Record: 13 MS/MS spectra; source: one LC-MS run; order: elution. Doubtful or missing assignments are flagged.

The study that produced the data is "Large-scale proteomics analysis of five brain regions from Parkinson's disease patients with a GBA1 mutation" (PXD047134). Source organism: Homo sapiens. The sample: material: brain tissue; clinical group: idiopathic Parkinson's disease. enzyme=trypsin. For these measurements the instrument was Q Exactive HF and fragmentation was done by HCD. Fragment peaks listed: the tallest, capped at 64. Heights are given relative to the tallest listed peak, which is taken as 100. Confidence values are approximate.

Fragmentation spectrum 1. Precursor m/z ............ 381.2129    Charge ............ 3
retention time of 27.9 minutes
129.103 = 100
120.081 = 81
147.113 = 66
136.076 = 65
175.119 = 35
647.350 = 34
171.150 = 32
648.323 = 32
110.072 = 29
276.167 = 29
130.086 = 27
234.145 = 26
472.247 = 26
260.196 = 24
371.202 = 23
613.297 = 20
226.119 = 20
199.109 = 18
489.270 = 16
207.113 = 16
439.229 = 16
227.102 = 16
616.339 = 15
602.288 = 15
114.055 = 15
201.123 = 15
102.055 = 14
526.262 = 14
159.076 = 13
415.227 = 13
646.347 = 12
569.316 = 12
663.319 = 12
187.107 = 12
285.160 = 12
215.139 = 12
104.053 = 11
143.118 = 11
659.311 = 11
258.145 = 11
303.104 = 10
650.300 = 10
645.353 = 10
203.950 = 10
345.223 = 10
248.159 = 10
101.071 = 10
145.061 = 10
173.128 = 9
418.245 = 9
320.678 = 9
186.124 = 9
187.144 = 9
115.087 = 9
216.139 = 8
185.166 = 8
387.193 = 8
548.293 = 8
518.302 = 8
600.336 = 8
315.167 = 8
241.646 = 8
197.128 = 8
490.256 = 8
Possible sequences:
- VVPETPKDTR: 90%
Modified residues: none
Cleavages seen: 4 of 9
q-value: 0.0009
Protein match: APC membrane recruitment protein 2 (AMER2, Q8N7J2)
Taxon: Homo sapiens
Residues whose order the peaks leave open: P3-T5, P6-D8
Peaks accounted for: 102.055 [E immonium], 171.150 [a2], 175.119 [y1], 276.167 [y2], 315.167 [y8+++], 472.247 [y8++], 616.339 [y5]

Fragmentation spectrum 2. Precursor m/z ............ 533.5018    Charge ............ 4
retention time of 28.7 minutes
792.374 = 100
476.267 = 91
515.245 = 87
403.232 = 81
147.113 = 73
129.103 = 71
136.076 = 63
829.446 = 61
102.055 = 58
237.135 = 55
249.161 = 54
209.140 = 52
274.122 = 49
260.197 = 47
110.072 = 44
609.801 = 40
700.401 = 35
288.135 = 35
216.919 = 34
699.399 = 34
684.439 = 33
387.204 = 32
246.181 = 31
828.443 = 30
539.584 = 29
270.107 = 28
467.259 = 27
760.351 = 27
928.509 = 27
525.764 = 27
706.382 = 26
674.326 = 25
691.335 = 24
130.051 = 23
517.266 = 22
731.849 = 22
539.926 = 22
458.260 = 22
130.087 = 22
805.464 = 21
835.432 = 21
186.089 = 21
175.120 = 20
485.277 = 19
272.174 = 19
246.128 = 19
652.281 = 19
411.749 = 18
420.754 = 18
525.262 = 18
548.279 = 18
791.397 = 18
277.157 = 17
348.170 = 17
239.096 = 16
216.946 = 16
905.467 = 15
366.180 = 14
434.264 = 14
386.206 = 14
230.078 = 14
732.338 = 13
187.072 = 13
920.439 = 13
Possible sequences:
- KAEGEPGDEGQLEDKGSQEK: 99%
Modified residues: none
Cleavages seen: 12 of 19
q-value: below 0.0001
Protein match: Transcription elongation factor A protein-like 6 (TCEAL6, Q6IPX3)
Taxon: Homo sapiens
Residues whose order the peaks leave open: K1-G4, G10-Q11, D14-K15, S17-E19
Peaks accounted for: 102.055 [E immonium], 129.103 [y1-H2O], 130.087 [y1-NH3], 147.113 [y1], 246.128 [y4++], 386.206 [b4], 515.245 [b5], 517.266 [y9++], 539.584 [y15+++], 548.279 [y5], 609.801 [y11++], 674.326 [y12++], 731.849 [y13++], 760.351 [y14++], 791.397 [y7], 792.374 [b15++], 920.439 [y8]

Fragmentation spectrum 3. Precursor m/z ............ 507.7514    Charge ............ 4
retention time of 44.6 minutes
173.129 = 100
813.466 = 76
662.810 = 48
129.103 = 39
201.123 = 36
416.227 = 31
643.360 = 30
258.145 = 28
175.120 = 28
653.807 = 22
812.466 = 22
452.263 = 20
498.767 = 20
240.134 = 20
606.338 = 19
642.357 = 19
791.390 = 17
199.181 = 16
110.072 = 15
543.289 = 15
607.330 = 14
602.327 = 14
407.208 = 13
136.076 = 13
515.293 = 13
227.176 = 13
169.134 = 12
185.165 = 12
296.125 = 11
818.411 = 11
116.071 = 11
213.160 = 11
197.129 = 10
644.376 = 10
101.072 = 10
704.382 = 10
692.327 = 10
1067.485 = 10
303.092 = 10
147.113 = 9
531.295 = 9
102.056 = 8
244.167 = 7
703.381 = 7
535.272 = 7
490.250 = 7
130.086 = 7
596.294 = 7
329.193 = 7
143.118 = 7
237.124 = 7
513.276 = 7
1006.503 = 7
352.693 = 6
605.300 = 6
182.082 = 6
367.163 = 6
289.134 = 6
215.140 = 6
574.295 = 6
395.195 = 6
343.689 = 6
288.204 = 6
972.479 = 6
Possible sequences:
- EKTVQQHAGETDPVTTMR: 90%
Modified residues: none
Cleavages seen: 7 of 17
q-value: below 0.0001
Protein match: Hydroxyacylglutathione hydrolase, mitochondrial (HAGH, Q16775)
Taxon: Homo sapiens
Residues whose order the peaks leave open: E1-K2, T3-G9, E10-T11, V14-T15, T16-M17
Peaks accounted for: 101.072 [Q immonium], 102.056 [a1], 110.072 [H immonium], 175.120 [y1], 240.134 [b2-H2O], 258.145 [b2], 289.134 [y2-NH3], 343.689 [y6-H2O++], 352.693 [y6++], 407.208 [y3], 490.250 [b9++], 596.294 [b11-H2O++], 605.300 [b11++], 607.330 [y5], 653.807 [b12-H2O++], 662.810 [b12++], 704.382 [y6]
Probably co-isolated: RPPTPGPDTSVSGPR (3+, m/z 507.60): 329.193 [y3], 416.227 [y4], 452.263 [b4], 515.293 [y5], 602.327 [y6], 606.338 [b6], 703.381 [y7], 972.479 [y10], 1006.503 [b10]

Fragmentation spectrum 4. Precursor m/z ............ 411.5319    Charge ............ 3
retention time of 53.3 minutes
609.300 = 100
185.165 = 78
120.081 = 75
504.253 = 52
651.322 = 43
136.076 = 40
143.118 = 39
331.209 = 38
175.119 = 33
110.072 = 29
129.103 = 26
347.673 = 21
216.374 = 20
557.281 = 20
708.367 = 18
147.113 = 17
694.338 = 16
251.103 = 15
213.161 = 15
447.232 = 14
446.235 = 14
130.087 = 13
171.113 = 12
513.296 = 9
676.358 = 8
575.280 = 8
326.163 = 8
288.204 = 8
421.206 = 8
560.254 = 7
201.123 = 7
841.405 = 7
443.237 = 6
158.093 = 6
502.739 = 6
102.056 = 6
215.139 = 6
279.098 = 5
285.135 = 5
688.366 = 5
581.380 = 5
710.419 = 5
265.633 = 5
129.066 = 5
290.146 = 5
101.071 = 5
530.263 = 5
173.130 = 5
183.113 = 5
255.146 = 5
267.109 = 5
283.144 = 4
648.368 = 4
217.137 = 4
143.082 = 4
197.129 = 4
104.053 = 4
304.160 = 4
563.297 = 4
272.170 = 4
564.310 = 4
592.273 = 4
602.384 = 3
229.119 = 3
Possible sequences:
- LDYFHNGNPR: 99%
Modified residues: none
Cleavages seen: 8 of 9
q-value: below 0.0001
Protein match: Regulatory-associated protein of mTOR (RPTOR, Q8N122)
Taxon: Homo sapiens
Residues whose order the peaks leave open: G7-N8
Peaks accounted for: 110.072 [H immonium], 120.081 [F immonium], 136.076 [Y immonium], 158.093 [y1-NH3], 175.119 [y1], 201.123 [a2], 229.119 [b2], 255.146 [y2-NH3], 272.170 [y2], 347.673 [y6++], 421.206 [y7++], 443.237 [y4], 502.739 [y8++], 557.281 [y5], 560.254 [y9++], 694.338 [y6], 841.405 [y7]

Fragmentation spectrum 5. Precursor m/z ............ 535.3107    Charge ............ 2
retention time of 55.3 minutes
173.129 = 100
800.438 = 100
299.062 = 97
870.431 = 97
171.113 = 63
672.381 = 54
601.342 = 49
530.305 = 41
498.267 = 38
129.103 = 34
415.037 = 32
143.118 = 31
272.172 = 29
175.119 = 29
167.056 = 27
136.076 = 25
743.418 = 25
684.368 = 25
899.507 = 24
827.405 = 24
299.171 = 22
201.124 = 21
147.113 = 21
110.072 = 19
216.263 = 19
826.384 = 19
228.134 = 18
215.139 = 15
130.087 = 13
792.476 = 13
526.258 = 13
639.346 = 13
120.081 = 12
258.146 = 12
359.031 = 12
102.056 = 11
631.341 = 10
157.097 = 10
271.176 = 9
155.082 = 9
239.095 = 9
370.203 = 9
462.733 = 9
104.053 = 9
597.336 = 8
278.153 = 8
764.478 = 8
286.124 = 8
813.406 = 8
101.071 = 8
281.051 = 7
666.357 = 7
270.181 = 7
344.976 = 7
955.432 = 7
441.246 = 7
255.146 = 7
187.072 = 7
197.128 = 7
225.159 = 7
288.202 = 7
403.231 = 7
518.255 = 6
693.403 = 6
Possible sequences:
- VAVGAAAGGAGLR: 99%
Modified residues: none
Cleavages seen: 9 of 12
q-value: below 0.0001
Protein match: Synaptotagmin-5 (SYT5, O00445)
Taxon: Homo sapiens
Residues whose order the peaks leave open: V1-A2, G9-G11
Peaks accounted for: 143.118 [a2], 171.113 [b2], 175.119 [y1], 228.134 [int AVG], 270.181 [b3], 271.176 [y2-NH3], 288.202 [y2], 299.171 [int AVGA], 530.305 [y6], 597.336 [b8], 601.342 [y7], 672.381 [y8], 743.418 [y9], 800.438 [y10], 899.507 [y11]
Probably co-isolated: SIGESVPEPR (2+, m/z 535.78): 201.124 [b2], 258.146 [b3], 272.172 [y2], 498.267 [y4], 684.368 [y6], 813.406 [y7], 870.431 [y8]

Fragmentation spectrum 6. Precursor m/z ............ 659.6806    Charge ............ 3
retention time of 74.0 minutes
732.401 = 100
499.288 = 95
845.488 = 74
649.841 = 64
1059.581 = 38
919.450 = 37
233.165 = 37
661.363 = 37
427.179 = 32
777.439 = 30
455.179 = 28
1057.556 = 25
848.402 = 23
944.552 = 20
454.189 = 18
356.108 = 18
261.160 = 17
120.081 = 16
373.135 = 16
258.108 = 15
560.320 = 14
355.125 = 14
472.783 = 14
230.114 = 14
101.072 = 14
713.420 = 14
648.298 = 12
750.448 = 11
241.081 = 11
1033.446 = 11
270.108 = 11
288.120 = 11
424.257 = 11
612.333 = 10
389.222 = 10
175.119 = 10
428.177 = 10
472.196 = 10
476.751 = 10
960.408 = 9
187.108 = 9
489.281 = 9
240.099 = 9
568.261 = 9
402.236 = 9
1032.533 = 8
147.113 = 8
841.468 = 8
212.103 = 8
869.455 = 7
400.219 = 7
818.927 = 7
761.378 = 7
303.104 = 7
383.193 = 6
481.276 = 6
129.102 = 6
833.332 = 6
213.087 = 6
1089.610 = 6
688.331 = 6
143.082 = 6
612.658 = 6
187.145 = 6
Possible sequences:
- AAPTEVLSMTAQPGPGHGKK: 90%
Modified residues: none
Cleavages seen: 5 of 19
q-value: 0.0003
Protein match: Phosphatidylinositol 4-phosphate 5-kinase type-1 gamma (PIP5K1C, O60331)
Taxon: Homo sapiens
Residues whose order the peaks leave open: E5-Q12, P13-K19
Peaks accounted for: 101.072 [Q immonium], 129.102 [y1-H2O], 143.082 [b2], 147.113 [y1], 389.222 [y8++], 777.439 [y8], 818.927 [y16++], 869.455 [y17++]
Probably co-isolated: QEDVIATANLSR (2+, m/z 658.85): 175.119 [y1], 258.108 [b2], 373.135 [b3], 489.281 [y4], 661.363 [y6], 732.401 [y7], 845.488 [y8], 944.552 [y9], 1059.581 [y10]

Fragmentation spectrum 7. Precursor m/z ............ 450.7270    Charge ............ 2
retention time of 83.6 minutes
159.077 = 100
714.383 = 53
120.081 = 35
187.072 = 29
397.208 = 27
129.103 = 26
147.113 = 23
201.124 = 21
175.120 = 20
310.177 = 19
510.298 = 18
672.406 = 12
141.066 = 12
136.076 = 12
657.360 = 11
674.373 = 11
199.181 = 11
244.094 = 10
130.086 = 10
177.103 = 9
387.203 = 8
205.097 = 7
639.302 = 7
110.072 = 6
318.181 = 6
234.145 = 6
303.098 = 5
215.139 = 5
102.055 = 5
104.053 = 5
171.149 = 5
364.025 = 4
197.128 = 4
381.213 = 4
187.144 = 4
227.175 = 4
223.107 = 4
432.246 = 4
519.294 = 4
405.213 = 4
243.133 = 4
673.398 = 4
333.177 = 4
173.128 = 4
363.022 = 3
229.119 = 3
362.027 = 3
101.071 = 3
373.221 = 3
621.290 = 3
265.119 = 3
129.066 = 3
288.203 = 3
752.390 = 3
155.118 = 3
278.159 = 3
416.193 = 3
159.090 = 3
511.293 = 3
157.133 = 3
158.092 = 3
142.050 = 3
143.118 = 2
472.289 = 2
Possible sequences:
- DAGFLSYK: 99%
Modified residues: none
Cleavages seen: 6 of 7
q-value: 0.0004
Protein match: Contactin-associated protein-like 2 (CNTNAP2, Q9UHC6)
Taxon: Homo sapiens
Residues whose order the peaks leave open: D1-A2
Peaks accounted for: 101.071 [int AG-CO], 120.081 [F immonium], 129.066 [int AG], 129.103 [y1-H2O], 130.086 [y1-NH3], 136.076 [Y immonium], 147.113 [y1], 159.077 [a2], 173.128 [int LS-CO], 177.103 [int GF-CO], 187.072 [b2], 201.124 [int LS], 205.097 [int GF], 244.094 [b3], 310.177 [y2], 318.181 [int GFL], 397.208 [y3], 405.213 [int GFLS], 510.298 [y4], 657.360 [y5], 714.383 [y6]

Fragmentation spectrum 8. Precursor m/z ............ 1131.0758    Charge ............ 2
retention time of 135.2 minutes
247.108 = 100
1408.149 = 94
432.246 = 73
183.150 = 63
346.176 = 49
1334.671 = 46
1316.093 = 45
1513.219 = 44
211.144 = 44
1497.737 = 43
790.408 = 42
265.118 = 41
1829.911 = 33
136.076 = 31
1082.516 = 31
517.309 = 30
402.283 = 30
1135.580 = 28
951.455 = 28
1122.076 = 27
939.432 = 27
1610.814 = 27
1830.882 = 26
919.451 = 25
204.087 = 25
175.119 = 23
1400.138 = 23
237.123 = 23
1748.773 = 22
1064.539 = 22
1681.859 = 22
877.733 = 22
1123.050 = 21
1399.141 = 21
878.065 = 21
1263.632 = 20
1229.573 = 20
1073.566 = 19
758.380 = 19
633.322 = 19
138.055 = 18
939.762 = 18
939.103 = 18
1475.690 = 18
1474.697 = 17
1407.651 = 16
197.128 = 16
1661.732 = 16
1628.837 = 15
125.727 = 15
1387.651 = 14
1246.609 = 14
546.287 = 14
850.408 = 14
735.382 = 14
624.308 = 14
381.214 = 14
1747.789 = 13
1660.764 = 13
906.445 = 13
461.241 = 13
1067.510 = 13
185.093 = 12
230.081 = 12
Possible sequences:
- DMASFHERPIIFALSNPTSK: 90%
Modified residues: none
Cleavages seen: 5 of 19
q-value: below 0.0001
Protein match: NADP-dependent malic enzyme, mitochondrial (ME3, Q16798)
Taxon: Homo sapiens
Residues whose order the peaks leave open: M2-A13, P17-K20
Peaks accounted for: 432.246 [y4], 546.287 [y5], 633.322 [y6], 758.380 [b13++], 906.445 [b16-H2O++], 1073.566 [y19++], 1122.076 [prec-H2O++], 1497.737 [b13-H2O], 1610.814 [b14-H2O], 1628.837 [b14], 1829.911 [b16]
Probably co-isolated: YTVPLPSPVQDSENLSGESGTFYEGTDDKVR (3+, m/z 1129.87): 175.119 [y1], 265.118 [b2], 402.283 [y3], 461.241 [b4], 517.309 [y4], 790.408 [y7], 919.451 [y8], 1082.516 [y9], 1387.651 [y12], 1474.697 [y13], 1660.764 [y15], 1747.789 [y16]

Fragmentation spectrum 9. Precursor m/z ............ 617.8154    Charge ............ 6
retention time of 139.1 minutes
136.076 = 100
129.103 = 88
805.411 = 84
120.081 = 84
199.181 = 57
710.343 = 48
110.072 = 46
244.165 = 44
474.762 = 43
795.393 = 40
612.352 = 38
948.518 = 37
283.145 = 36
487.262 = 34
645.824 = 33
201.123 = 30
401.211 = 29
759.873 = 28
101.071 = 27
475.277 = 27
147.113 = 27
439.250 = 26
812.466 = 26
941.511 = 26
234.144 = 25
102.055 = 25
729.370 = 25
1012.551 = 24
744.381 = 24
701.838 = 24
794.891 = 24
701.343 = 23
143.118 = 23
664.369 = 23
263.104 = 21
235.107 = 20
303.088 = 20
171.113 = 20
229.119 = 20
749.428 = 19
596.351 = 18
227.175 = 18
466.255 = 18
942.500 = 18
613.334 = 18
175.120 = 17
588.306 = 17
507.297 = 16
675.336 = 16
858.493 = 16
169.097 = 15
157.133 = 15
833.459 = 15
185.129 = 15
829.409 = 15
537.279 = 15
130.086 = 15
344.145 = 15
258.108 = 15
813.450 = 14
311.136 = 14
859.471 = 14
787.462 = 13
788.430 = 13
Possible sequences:
- LISEQVSHHPPISAFHAEGLNNDFIFHGSIYPK: 60%
Peaks accounted for: 101.071 [Q immonium], 102.055 [E immonium], 110.072 [H immonium], 120.081 [F immonium], 129.103 [y1-H2O], 130.086 [y1-NH3], 136.076 [Y immonium], 147.113 [y1], 199.181 [a2], 227.175 [b2], 244.165 [y2], 258.108 [int AEG], 401.211 [y7++], 613.334 [int PPISAF], 664.369 [y6]

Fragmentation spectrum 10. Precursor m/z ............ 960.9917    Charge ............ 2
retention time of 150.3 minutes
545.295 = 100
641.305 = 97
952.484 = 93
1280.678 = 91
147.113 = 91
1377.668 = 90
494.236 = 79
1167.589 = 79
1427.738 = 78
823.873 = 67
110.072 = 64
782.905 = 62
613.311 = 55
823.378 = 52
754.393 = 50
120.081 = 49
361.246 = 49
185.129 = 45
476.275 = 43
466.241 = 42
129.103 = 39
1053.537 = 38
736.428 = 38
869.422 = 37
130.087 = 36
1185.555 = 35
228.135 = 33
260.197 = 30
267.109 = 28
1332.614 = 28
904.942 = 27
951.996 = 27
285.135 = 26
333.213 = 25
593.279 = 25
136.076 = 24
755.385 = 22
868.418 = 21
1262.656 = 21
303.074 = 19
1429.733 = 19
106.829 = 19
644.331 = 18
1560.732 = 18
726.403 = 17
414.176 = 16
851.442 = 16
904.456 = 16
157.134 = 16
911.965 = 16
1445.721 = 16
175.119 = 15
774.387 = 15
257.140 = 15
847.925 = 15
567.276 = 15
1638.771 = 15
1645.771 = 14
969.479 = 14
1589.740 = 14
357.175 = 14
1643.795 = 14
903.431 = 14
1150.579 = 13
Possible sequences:
- LNEHFLNTTDFLDTIK: 99%
Modified residues: none
Cleavages seen: 15 of 15
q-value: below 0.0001
Protein match: Isocitrate dehydrogenase [NADP], mitochondrial (IDH2, P48735)
Taxon: Homo sapiens
Residues whose order the peaks leave open: none
Peaks accounted for: 110.072 [H immonium], 120.081 [F immonium], 129.103 [y1-H2O], 130.087 [y1-NH3], 147.113 [y1], 228.135 [b2], 257.140 [int HF-CO], 260.197 [y2], 267.109 [int EH], 285.135 [int HF], 357.175 [b3], 361.246 [y3], 414.176 [int EHF], 466.241 [a4], 476.275 [y4], 494.236 [b4], 593.279 [b10++], 613.311 [a5], 641.305 [b5], 736.428 [y6], 754.393 [b6], 774.387 [y13-NH3++], 782.905 [y13++], 851.442 [y7], 868.418 [b7], 904.456 [y15++], 951.996 [prec-H2O++], 952.484 [y8], 969.479 [b8], 1053.537 [y9], 1150.579 [y10-NH3], 1167.589 [y10], 1185.555 [b10], 1262.656 [y11-H2O], 1280.678 [y11], 1332.614 [b11], 1427.738 [y12], 1445.721 [b12], 1560.732 [b13], 1643.795 [b14-H2O]

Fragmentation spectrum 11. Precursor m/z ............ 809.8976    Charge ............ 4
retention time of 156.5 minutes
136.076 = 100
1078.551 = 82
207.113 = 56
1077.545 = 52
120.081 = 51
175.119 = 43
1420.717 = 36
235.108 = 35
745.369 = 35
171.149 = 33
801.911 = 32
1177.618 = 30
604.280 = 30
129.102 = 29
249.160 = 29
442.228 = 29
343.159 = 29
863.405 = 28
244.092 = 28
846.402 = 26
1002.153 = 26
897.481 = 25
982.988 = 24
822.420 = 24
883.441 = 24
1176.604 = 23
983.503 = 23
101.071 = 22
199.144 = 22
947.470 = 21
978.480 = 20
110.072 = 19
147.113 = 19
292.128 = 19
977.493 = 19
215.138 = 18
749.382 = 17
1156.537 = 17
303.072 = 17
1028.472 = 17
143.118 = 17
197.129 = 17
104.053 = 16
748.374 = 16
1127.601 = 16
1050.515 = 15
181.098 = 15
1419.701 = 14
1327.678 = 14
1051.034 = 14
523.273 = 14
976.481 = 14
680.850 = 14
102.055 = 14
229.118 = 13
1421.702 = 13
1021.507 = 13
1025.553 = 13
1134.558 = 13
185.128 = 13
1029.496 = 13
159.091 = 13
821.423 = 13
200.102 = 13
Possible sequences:
- AYAANSHQGQMLAQYIESFTQGSIEAHKR: 90%
Modified residues: none
Cleavages seen: 10 of 28
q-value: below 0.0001
Protein match: Dipeptidyl peptidase 3 (DPP3, Q9NY33)
Taxon: Homo sapiens
Residues whose order the peaks leave open: A1-Y2, A3-L12, S18-T20, G22-K28
Peaks accounted for: 101.071 [Q immonium], 102.055 [E immonium], 104.053 [M immonium], 110.072 [H immonium], 120.081 [F immonium], 136.076 [Y immonium], 175.119 [y1], 207.113 [a2], 235.108 [b2], 680.850 [y12++], 745.369 [y13++], 801.911 [y14++], 883.441 [y15++], 897.481 [y8], 947.470 [y16++], 982.988 [y17++], 1025.553 [y9], 1421.702 [y25-H2O++]

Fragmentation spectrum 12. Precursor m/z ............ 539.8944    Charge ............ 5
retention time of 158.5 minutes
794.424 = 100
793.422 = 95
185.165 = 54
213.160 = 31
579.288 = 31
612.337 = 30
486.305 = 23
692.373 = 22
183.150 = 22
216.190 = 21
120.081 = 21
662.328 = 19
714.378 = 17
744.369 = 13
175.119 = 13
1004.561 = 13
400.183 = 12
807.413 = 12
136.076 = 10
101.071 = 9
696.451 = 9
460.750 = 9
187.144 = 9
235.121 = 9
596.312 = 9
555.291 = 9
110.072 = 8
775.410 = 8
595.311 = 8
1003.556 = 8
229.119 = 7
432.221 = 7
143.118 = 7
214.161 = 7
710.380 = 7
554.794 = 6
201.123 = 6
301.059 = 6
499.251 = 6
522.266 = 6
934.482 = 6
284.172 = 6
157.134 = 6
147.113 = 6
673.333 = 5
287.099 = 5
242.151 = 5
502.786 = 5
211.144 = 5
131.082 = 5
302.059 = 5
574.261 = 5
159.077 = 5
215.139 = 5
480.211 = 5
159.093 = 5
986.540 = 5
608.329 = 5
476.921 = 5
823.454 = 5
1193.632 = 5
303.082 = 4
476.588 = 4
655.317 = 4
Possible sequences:
- TSHFTVALQLGIPHSFALISYQHK: 90%
Modified residues: none
Cleavages seen: 9 of 23
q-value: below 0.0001
Protein match: DnaJ homolog subfamily C member 11 (DNAJC11, Q9NVH1)
Taxon: Homo sapiens
Residues whose order the peaks leave open: T1-T5, L8-I12, P13-H14, S15-L18, S20-Q22
Peaks accounted for: 101.071 [Q immonium], 110.072 [H immonium], 120.081 [F immonium], 136.076 [Y immonium], 147.113 [y1], 284.172 [y2], 476.588 [y12+++], 476.921 [y12+++ M+1], 574.261 [b5], 655.317 [b6-H2O], 662.328 [y5], 673.333 [b6], 714.378 [y12++], 744.369 [b7], 775.410 [y6], 1003.556 [y18-NH3++], 1193.632 [y10]

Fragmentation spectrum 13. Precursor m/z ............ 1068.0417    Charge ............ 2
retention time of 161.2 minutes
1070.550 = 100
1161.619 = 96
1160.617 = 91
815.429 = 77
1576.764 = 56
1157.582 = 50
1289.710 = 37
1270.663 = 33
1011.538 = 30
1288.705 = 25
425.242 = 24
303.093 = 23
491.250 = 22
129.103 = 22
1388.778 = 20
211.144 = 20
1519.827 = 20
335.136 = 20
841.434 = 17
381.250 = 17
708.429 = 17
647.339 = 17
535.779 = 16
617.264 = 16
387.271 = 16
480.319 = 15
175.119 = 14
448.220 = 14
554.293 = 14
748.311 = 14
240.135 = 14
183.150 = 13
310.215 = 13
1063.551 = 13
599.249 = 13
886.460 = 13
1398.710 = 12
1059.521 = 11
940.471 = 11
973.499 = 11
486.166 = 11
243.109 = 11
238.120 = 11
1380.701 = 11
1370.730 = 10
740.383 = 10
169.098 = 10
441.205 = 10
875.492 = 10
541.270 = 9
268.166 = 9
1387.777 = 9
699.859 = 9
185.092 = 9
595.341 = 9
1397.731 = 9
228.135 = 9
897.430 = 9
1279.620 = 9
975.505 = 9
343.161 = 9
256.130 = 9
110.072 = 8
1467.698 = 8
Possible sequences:
- EGADMLMVKPGMPYLDIVR: 90%
Modified residues: none
Cleavages seen: 8 of 18
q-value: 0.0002
Protein match: Delta-aminolevulinic acid dehydratase (ALAD, P13716)
Taxon: Homo sapiens
Residues whose order the peaks leave open: E1-L6, G11-M12, P13-D16, I17-V18
Peaks accounted for: 175.119 [y1], 387.271 [y3], 486.166 [b5-H2O], 599.249 [b6-H2O], 617.264 [b6], 748.311 [b7], 875.492 [y7], 1059.521 [prec-NH3++], 1063.551 [y9], 1160.617 [y10], 1161.619 [y10 M+1], 1288.705 [y11], 1289.710 [y11 M+1], 1370.730 [y12-NH3], 1387.777 [y12]